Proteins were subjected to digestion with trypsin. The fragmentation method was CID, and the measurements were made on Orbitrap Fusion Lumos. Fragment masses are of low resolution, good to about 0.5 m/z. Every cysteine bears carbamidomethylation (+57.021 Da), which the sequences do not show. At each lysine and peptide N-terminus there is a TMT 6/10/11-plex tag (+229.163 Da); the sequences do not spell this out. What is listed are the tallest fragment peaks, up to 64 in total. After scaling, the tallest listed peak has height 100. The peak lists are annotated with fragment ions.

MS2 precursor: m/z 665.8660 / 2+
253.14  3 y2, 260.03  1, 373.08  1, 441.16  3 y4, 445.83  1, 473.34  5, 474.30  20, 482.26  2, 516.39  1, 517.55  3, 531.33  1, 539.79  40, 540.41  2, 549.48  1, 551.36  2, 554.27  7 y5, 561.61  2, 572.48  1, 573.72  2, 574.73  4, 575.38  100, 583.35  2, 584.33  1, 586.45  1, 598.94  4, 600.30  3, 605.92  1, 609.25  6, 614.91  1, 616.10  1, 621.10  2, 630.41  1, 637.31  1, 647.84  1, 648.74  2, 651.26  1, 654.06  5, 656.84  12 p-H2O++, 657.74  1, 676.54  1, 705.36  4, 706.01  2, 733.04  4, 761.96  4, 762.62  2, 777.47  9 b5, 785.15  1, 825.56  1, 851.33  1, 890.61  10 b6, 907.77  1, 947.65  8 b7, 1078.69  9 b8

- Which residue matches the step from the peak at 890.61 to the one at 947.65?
  The match is glycine (G): gap 57.04, residue mass 57.02.

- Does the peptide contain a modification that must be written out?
  None to report.

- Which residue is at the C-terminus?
  It is tyrosine (Y).

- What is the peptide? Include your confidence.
  YSALILGMAY - near certain, 99%

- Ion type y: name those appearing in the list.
  y2, y4 and y5.